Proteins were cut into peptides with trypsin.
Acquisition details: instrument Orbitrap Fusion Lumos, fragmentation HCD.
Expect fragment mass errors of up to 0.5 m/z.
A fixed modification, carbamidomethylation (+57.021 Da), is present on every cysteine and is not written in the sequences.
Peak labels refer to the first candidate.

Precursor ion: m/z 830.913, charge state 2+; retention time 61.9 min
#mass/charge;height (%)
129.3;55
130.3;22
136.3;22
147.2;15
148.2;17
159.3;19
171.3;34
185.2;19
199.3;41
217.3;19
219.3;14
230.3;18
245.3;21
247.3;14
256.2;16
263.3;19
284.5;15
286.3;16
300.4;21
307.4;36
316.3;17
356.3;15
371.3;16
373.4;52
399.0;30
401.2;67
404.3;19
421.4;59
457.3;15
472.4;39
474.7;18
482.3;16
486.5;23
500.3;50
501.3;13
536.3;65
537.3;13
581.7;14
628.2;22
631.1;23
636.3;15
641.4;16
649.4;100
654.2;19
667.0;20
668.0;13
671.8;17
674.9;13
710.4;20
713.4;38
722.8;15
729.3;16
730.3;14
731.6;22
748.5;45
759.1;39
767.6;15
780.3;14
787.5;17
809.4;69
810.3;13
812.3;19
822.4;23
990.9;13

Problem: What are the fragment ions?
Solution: 147.2 is y1, 307.4 is y2, 421.4 is y3, 536.3 is y4, 649.4 is y5, 748.5 is y6, 631.1 is y10(2+), 199.3 is b2, 286.3 is b3, 401.2 is b4, 500.3 is b5, 129.3 is y1-H2O, 404.3 is y3-NH3, 482.3 is b5-H2O, 171.3 is a2, 472.4 is a5, 501.3 is b5 iso1, 537.3 is y4 iso1

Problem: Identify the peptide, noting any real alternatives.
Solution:
- TPSDVK[+43.0058]ELVLDNCK | 0.90

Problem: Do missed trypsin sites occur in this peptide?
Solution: Count: 0.